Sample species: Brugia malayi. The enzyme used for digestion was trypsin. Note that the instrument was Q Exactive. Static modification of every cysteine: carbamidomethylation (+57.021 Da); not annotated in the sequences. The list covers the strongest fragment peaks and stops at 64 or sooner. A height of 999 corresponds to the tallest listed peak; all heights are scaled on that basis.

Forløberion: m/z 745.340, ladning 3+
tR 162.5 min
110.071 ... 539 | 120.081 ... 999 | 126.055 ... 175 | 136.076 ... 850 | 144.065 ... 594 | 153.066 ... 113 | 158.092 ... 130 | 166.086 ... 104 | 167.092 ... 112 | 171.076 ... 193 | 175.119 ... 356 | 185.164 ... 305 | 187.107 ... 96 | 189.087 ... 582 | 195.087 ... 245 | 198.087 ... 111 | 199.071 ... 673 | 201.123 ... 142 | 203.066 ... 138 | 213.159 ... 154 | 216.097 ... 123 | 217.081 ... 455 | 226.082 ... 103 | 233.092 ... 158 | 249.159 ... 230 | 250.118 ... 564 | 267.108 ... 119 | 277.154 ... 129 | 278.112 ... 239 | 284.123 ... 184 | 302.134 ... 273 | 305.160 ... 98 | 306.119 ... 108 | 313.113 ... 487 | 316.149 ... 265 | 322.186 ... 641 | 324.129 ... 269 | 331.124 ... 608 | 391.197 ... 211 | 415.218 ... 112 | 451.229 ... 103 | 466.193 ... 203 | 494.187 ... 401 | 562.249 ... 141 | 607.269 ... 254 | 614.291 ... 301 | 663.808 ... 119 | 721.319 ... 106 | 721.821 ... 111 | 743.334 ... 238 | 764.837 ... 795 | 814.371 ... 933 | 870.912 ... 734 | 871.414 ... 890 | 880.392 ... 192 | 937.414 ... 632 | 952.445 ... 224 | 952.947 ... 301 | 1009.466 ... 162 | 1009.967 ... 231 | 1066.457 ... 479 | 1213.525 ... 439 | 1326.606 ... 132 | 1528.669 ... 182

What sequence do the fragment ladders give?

For the precursor at m/z 745.340 in charge state 3+, the neutral mass is 2232.998 Da.

y series, read from the C-terminus, starting from water plus a proton (19.018):
y1 175.119: +156.101 = R
y2 322.186: +147.067 = F
y3 451.229: +129.043 = E
y4 614.291: +163.062 = Y
y5 743.334: +129.043 = E
y6 880.392: +137.058 = H
y7 937.414: +57.022 = G
y8 1066.457: +129.043 = E
y9 1213.525: +147.068 = F
y10 1326.606: +113.081 = L/I
y12 1528.669: +202.063 = possibly A + M, or D + S
Step from the last y ion to MH+: 705.34 = an unread stretch

b ladder from the N-terminus, baseline proton = 1.007:
b2 217.081: +216.074 = possibly D + T, or E + S
b3 331.124: +114.043 = N
b4 494.187: +163.063 = Y
b5 607.269: +113.082 = L/I

From b 607.269, y 1528.669 and the neutral mass: 99.07 = V

Together the steps give <gap 216.074>NYLV<gap 202.063>LFEGHEYEFR, with each open stretch written as its mass. L stands for leucine or isoleucine, which have the same mass.

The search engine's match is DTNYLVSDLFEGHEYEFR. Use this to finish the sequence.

DT weighs 216.075, for the gap of 216.074.
SD weighs 202.059, for the gap of 202.063.
Whole peptide: calculated 2232.996 Da, measured 2232.998.

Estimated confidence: very strong
Annotation: 110.071 -> imm H, 120.081 -> imm F, 136.076 -> imm Y, 158.092 -> y1-NH3+, 167.092 -> int GH-CO, 175.119 -> y1+, 185.164 -> int LV-CO, 187.107 -> int VS, 189.087 -> a2+, 195.087 -> int GH, 198.087 -> int TN-H2O, 199.071 -> b2-H2O+, 203.066 -> int SD, 213.159 -> int LV, 216.097 -> int TN, 217.081 -> b2+, 249.159 -> int YL-CO, 250.118 -> int NY-CO, 267.108 -> int HE, 277.154 -> int YL, 278.112 -> int NY, 284.123 -> int VSD-H2O, 302.134 -> int VSD, 305.160 -> y2-NH3+, 306.119 -> int EGH-H2O, 313.113 -> b3-H2O+, 316.149 -> int SDL, 322.186 -> y2+, 324.129 -> int EGH, 331.124 -> b3+, 391.197 -> int NYL, 415.218 -> int LVSD, 451.229 -> y3+, 466.193 -> a4+, 494.187 -> b4+, 607.269 -> b5+, 614.291 -> y4+, 663.808 -> y10++, 721.319 -> y11++, 721.821 -> y11++ 13C, 743.334 -> y5+, 764.837 -> y12++, 814.371 -> y13++, 870.912 -> y14++, 871.414 -> y14++ 13C, 880.392 -> y6+, 937.414 -> y7+, 952.445 -> y15++, 952.947 -> y15++ 13C, 1009.466 -> y16++, 1009.967 -> y16++ 13C, 1066.457 -> y8+, 1213.525 -> y9+, 1326.606 -> y10+, 1528.669 -> y12+